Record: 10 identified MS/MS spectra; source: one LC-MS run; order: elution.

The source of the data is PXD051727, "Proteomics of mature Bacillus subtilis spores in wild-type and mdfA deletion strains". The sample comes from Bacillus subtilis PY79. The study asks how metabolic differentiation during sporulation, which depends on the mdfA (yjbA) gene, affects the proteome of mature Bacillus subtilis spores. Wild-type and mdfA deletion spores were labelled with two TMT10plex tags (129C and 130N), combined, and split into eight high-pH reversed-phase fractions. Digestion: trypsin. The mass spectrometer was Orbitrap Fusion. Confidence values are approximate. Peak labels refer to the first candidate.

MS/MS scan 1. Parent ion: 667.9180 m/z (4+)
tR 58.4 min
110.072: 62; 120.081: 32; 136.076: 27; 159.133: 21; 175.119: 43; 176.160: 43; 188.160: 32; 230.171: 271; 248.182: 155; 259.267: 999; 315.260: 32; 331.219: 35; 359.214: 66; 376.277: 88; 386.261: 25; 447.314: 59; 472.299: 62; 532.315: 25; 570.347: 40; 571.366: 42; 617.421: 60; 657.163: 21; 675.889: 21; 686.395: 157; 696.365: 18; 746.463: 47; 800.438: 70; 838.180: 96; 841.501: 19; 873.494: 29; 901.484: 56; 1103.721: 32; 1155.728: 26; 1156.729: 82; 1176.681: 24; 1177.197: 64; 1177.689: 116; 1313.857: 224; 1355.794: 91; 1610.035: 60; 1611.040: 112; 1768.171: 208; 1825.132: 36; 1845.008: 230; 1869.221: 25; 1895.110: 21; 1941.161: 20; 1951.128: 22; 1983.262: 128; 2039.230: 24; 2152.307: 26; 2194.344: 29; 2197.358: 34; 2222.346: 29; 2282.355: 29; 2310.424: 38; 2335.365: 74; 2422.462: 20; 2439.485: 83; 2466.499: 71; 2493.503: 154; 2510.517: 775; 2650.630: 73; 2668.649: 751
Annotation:
ion	m/z
y1	376.277
y2	447.314
y4	617.421
y5	746.463
y6	1103.721
y8	1313.857
y10	1768.171
y11	1869.221
y12	1983.262
y14	2197.358
y15++	1155.728
b1	359.214
b2	472.299
b3	571.366
b4	686.395
b5	800.438
b6	901.484
b8	1355.794
b14	2222.346
a1	331.219
a6	873.494
a14	2194.344
precursor	2668.649
cleaved tag	230.171
Candidates:
1) [TMT6plex]-ELVDNTPK[TMT6plex]PLK[TMT6plex]EGIAK[TMT6plex]	firm, 99%
Mods: a TMT 6/10/11-plex tag on the N-terminus, a TMT 6/10/11-plex tag on K8, a TMT 6/10/11-plex tag on K11 and a TMT 6/10/11-plex tag on K16; Matched intensity: 40%; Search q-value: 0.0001; Protein: Large ribosomal subunit protein bL12 (rplL, P02394); Precursor neutral mass: 2667.643 Da

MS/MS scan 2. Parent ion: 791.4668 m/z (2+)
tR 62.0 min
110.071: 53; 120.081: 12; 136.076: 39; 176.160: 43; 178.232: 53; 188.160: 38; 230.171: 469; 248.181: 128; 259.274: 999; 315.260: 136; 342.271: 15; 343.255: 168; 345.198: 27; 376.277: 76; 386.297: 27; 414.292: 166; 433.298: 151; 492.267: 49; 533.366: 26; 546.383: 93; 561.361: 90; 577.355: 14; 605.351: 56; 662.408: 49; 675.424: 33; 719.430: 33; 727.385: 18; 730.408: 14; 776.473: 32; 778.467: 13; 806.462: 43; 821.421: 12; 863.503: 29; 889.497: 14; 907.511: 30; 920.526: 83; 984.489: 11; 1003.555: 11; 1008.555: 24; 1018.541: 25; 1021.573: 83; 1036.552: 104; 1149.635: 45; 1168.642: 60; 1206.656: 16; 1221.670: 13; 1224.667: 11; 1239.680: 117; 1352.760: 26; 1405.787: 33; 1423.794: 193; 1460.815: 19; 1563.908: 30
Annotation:
ion	m/z
y1	376.277
y2	433.298
y3	546.383
y4	675.424
y5	776.473
y6	863.503
y7	920.526
y8	1021.573
y9	1168.642
y10	1239.680
b1	343.255
b2	414.292
b3	561.361
b4	662.408
b5	719.430
b6	806.462
b7	907.511
b8	1036.552
b9	1149.635
b10	1206.656
y8-H2O	1003.555
y10-H2O	1221.670
b7-H2O	889.497
b8-H2O	1018.541
a1	315.260
a2	386.297
a3	533.366
a6	778.467
a8	1008.555
imm F	120.081
cleaved tag	230.171
Candidates:
1) [TMT6plex]-IAFTGSTEIGK[TMT6plex]	firm, 99%
Mods: a TMT 6/10/11-plex tag on the N-terminus and a TMT 6/10/11-plex tag on K11; Matched intensity: 55%; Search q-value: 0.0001; Protein: Putative aldehyde dehydrogenase DhaS (dhaS, O34660); Precursor neutral mass: 1580.919 Da

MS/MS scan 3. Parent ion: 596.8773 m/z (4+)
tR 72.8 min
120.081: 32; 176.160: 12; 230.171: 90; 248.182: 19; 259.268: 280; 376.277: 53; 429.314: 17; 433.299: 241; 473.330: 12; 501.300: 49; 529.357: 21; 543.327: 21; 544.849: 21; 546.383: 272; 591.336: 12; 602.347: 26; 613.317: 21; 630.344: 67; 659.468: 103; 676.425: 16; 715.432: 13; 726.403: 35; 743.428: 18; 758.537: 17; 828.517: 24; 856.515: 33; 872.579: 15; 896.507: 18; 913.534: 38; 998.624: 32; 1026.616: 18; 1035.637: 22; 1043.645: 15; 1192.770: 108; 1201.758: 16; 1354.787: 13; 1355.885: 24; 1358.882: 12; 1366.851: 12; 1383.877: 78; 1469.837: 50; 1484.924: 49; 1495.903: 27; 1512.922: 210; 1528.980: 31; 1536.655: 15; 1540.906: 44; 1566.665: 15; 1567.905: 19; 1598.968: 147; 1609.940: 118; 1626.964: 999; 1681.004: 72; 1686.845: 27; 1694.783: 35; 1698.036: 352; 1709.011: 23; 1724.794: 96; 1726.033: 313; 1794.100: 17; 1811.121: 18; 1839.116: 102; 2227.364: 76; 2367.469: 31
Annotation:
ion	m/z
y1	376.277
y2	433.299
y3	546.383
y4	659.468
y5	758.537
y6	872.579
y8	1358.882
y10	1528.980
b2	501.300
b3	630.344
b4	743.428
b5	856.515
b6	913.534
b7	1026.616
b8	1383.877
b9	1512.922
b10	1626.964
b11	1726.033
b12	1839.116
y3-NH3	529.357
b3-NH3	613.317
b4-NH3	726.403
b6-NH3	896.507
b8-NH3	1366.851
b9-NH3	1495.903
b10-NH3	1609.940
b11-NH3	1709.011
a3	602.347
a4	715.432
a5	828.517
a7	998.624
a8	1355.885
a9	1484.924
a10	1598.968
a11	1698.036
a12	1811.121
cleaved tag	230.171
Candidates:
1) [TMT6plex]-RDELLGLK[TMT6plex]ENVIIGK[TMT6plex]	firm, 99%
Mods: a TMT 6/10/11-plex tag on the N-terminus, a TMT 6/10/11-plex tag on K8 and a TMT 6/10/11-plex tag on K15; Matched intensity: 77%; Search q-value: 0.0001; Protein: DNA-directed RNA polymerase subunit beta' (rpoC, P37871); Precursor neutral mass: 2383.480 Da

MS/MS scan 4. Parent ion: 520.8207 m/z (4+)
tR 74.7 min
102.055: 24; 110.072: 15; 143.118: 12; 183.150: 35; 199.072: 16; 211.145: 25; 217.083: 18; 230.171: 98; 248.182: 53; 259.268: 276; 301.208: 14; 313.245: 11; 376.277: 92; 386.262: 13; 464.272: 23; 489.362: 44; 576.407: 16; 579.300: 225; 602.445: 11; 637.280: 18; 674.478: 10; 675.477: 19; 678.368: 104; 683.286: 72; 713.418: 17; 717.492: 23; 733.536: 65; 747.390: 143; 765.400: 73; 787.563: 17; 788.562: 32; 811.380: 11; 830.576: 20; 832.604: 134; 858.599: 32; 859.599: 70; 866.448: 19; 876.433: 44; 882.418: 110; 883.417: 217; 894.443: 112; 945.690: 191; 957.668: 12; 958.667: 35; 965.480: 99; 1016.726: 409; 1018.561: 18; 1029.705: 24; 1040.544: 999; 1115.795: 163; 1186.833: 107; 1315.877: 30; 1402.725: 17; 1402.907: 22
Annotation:
ion	m/z
y1	376.277
y2	733.536
y3	832.604
y4	945.690
y5	1016.726
y6	1115.795
y7	1186.833
y8	1315.877
y9	1402.907
b1	301.208
b2	464.272
b3	579.300
b4	678.368
b5	765.400
b6	894.443
b7	965.480
b5-H2O	747.390
b6-H2O	876.433
a6	866.448
int SE-H2O	199.072
int SE	217.083
imm E	102.055
cleaved tag	230.171
Candidates:
1) [TMT6plex]-AYDVSEAVALVK[TMT6plex]K[TMT6plex]	firm, 99%
Mods: a TMT 6/10/11-plex tag on the N-terminus, a TMT 6/10/11-plex tag on K12 and a TMT 6/10/11-plex tag on K13; Matched intensity: 49%; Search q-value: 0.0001; Protein: Large ribosomal subunit protein uL1 (rplA, Q06797); Precursor neutral mass: 2079.254 Da

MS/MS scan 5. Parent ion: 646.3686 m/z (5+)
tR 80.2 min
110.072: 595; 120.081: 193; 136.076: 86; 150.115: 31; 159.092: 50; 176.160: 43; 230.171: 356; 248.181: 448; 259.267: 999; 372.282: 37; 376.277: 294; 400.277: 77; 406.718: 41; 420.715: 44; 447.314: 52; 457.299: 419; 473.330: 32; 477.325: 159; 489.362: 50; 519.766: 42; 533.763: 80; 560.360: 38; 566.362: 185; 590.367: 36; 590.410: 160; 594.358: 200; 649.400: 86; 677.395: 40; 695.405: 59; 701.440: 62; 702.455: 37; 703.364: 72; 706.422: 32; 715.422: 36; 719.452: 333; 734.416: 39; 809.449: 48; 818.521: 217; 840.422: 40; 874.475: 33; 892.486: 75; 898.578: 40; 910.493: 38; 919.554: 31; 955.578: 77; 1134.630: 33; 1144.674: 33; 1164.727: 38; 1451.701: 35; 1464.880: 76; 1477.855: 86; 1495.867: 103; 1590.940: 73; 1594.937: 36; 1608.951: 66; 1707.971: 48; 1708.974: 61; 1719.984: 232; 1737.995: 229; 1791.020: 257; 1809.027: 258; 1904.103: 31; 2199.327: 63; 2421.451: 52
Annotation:
ion	m/z
y1	376.277
y2	477.325
y3	590.410
y4	719.452
y5	818.521
y6	955.578
b2	400.277
b3	457.299
b4	594.358
b5	695.405
b7	809.449
b8	910.493
b11	1495.867
b12	1608.951
b13	1737.995
b14	1809.027
y4-H2O	701.440
b5-H2O	677.395
b6-H2O	734.416
b8-H2O	892.486
b11-H2O	1477.855
b12-H2O	1590.940
b13-H2O	1719.984
b14-H2O	1791.020
b15-H2O	1904.103
a2	372.282
a4	566.362
int DK[TMT6plex]LE	715.422
imm H	110.072
imm F	120.081
cleaved tag	230.171
Candidates:
1) [TMT6plex]-GLGHTGGTIDK[TMT6plex]LEAIM[Oxidation]GFHVELTK[TMT6plex]	firm, 99%
Mods: a TMT 6/10/11-plex tag on the N-terminus, a TMT 6/10/11-plex tag on K11, oxidation on M16 and a TMT 6/10/11-plex tag on K24; Matched intensity: 63%; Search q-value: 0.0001; Protein: Pyrimidine-nucleoside phosphorylase (pdp, P39142); Precursor neutral mass: 3226.807 Da

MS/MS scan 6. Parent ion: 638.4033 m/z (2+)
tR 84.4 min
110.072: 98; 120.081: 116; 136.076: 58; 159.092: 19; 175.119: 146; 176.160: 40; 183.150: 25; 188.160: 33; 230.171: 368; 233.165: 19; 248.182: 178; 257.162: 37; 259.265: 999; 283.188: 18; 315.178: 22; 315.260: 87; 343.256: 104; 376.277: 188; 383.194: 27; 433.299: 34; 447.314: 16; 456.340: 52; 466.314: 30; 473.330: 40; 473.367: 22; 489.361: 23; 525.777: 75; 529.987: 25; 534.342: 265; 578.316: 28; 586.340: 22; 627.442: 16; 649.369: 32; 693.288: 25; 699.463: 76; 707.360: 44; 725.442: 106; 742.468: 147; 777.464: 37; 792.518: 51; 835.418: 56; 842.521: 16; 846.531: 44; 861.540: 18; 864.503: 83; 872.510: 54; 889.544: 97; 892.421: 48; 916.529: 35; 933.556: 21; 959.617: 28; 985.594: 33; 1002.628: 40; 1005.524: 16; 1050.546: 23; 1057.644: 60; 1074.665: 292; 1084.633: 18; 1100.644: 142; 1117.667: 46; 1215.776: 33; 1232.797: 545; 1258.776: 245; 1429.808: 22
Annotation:
ion	m/z
y1	175.119
y6	699.463
y7	846.531
y8	933.556
b1	343.256
b6	889.544
b7	1002.628
y2-NH3	257.162
y8-NH3	916.529
b6-NH3	872.510
b7-NH3	985.594
a1	315.260
imm F	120.081
cleaved tag	230.171
Candidates:
1) [TMT6plex]-ISFLQAIVR	good, 85%
2) another sequence or form	speculative, 15%
Mods: a TMT 6/10/11-plex tag on the N-terminus; Matched intensity: 22%; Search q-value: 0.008; Protein: YczC (B4122_1078, A0AAP1E597); Precursor neutral mass: 1274.792 Da

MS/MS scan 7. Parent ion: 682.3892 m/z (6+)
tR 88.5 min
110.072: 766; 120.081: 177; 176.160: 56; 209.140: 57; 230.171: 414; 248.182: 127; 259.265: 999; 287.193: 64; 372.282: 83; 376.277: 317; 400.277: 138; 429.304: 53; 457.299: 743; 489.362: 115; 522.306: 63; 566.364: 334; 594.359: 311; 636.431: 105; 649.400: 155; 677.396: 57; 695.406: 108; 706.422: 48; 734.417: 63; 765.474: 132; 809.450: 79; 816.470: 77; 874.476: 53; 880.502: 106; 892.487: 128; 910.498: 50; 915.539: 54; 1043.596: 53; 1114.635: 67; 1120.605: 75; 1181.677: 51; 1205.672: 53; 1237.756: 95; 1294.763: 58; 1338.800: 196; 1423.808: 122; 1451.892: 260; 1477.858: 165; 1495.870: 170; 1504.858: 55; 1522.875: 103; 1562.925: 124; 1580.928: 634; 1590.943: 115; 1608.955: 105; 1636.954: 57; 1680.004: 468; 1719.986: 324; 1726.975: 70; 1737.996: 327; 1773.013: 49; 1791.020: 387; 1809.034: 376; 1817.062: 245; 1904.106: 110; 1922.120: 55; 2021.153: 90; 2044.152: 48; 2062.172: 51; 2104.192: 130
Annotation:
ion	m/z
y1	376.277
y2	489.362
y3	636.431
y4	765.474
y5	880.502
y6	1237.756
y7	1338.800
y8	1451.892
y9	1580.928
y10	1680.004
y11	1817.062
y13	2021.153
b1	287.193
b2	400.277
b3	457.299
b4	594.359
b5	695.406
b7	809.450
b8	910.498
b11	1495.870
b12	1608.955
b13	1737.996
b14	1809.034
b15	1922.120
y9-H2O	1562.925
y14-CH4SO	2104.192
b5-H2O	677.396
b6-H2O	734.417
b8-H2O	892.487
b10-H2O	1120.605
b11-H2O	1477.858
b12-H2O	1590.943
b13-H2O	1719.986
b14-H2O	1791.020
b15-H2O	1904.106
b17-CH4SO	2062.172
a2	372.282
a3	429.304
a4	566.364
imm H	110.072
imm F	120.081
cleaved tag	230.171
Candidates:
1) [TMT6plex]-GLGHTGGTIDK[TMT6plex]LEAIM[Oxidation]GFHVELTK[TMT6plex]DEFIK[TMT6plex]	firm, 99%
Mods: a TMT 6/10/11-plex tag on the N-terminus, a TMT 6/10/11-plex tag on K11, oxidation on M16, a TMT 6/10/11-plex tag on K24 and a TMT 6/10/11-plex tag on K29; Matched intensity: 78%; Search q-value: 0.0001; Protein: Pyrimidine-nucleoside phosphorylase (pdp, P39142); Precursor neutral mass: 4088.292 Da

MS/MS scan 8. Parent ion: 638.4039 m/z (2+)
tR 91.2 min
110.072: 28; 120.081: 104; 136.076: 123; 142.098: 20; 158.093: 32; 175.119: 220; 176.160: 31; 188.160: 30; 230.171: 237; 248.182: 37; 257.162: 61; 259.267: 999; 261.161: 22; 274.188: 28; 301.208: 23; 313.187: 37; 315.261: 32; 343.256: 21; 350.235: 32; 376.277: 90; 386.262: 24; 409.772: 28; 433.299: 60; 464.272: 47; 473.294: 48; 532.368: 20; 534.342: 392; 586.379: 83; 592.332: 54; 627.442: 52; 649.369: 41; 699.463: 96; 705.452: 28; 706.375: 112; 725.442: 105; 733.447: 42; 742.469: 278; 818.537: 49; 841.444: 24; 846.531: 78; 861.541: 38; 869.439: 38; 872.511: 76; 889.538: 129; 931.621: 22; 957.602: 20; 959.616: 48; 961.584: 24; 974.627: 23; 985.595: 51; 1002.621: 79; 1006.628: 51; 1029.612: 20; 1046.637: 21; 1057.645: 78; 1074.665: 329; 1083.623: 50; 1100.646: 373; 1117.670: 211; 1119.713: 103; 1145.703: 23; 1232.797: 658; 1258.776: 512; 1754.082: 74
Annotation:
ion	m/z
y1	175.119
y2	274.188
b1	343.256
b6	889.538
b7	1002.621
y1-NH3	158.093
y2-NH3	257.162
b6-NH3	872.511
b7-NH3	985.595
a1	315.261
a6	861.541
a7	974.627
imm F	120.081
cleaved tag	230.171
Candidates:
1) [TMT6plex]-ISFLQAIVR	good, 95%
Mods: a TMT 6/10/11-plex tag on the N-terminus; Matched intensity: 16%; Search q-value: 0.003; Protein: YczC (B4122_1078, A0AAP1E597); Precursor neutral mass: 1274.793 Da

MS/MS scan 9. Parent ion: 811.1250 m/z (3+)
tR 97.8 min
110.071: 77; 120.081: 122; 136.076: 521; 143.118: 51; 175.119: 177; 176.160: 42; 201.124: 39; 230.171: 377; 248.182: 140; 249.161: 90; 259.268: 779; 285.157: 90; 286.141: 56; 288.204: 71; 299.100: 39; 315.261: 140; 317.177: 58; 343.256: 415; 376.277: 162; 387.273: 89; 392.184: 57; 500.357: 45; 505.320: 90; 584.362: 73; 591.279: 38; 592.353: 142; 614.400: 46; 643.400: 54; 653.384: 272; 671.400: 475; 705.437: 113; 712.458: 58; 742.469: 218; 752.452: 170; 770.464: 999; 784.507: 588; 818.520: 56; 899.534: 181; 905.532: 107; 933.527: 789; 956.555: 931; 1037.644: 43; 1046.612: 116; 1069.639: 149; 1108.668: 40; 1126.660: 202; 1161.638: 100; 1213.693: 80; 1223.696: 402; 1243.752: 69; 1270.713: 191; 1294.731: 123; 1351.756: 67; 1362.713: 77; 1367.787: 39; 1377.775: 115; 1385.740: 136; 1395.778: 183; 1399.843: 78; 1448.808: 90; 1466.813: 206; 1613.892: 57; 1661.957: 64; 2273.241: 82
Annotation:
ion	m/z
y1	175.119
y2	288.204
y3	387.273
y4	500.357
y5	614.400
y7	784.507
y8	899.534
y9	956.555
y10	1069.639
y11	1126.660
y12	1213.693
y13	1270.713
y14	1385.740
b1	343.256
b4	584.362
b5	671.400
b6	770.464
b7	933.527
b8	1046.612
b9	1161.638
b12	1362.713
b5-H2O	653.384
b6-H2O	752.452
a1	315.261
a5	643.400
a6	742.469
a7	905.532
int IGN	285.157
int IDG	286.141
int YID	392.184
int PSGSVY	591.279
imm Y	136.076
cleaved tag	230.171
Candidates:
1) [TMT6plex]-IPSGSVYIDGSGIGDIGNIVLR	good, 90%
Mods: a TMT 6/10/11-plex tag on the N-terminus; Matched intensity: 68%; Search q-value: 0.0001; Protein: Ribonuclease J1 (rnjA, Q45493); Precursor neutral mass: 2430.353 Da

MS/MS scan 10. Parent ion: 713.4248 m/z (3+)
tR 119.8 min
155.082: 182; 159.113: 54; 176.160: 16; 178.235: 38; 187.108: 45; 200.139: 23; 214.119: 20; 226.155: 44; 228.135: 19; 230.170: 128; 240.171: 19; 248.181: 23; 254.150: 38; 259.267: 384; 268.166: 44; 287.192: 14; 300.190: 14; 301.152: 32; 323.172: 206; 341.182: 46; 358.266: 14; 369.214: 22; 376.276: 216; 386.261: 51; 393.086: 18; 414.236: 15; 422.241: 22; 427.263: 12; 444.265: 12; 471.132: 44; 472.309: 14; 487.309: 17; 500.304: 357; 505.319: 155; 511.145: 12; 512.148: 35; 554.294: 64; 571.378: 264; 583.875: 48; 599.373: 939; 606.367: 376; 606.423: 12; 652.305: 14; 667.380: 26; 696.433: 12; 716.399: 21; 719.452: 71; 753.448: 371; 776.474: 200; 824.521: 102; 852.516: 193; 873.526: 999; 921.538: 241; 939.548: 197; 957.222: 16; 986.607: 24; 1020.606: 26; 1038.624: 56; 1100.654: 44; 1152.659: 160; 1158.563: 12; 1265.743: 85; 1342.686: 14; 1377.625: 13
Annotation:
ion	m/z
y1	376.276
y2	505.319
y3	606.367
y4	719.452
y5	776.474
y6	873.526
y7	986.607
y8	1100.654
b1	287.192
b2	386.261
b3	500.304
b4	599.373
b6	753.448
b7	852.516
b8	939.548
b9	1038.624
b10	1152.659
b11	1265.743
y2-H2O	487.309
b8-H2O	921.538
b9-H2O	1020.606
a2	358.266
a3	472.309
a4	571.378
a7	824.521
int PG	155.082
int VS-CO	159.113
int VS	187.108
int NL-CO	200.139
int VN	214.119
int NL	228.135
int VPG	254.150
int LPG	268.166
int SVN	301.152
int PGVS	341.182
int PGIT	369.214
int SVNL	414.236
int PGVSVN	554.294
cleaved tag	230.170
Candidates:
1) [TMT6plex]-GVNVPGVSVNLPGITEK[TMT6plex]	firm, 99%
Mods: a TMT 6/10/11-plex tag on the N-terminus and a TMT 6/10/11-plex tag on K17; Matched intensity: 84%; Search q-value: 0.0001; Protein: Pyruvate kinase (pyk, P80885); Precursor neutral mass: 2137.253 Da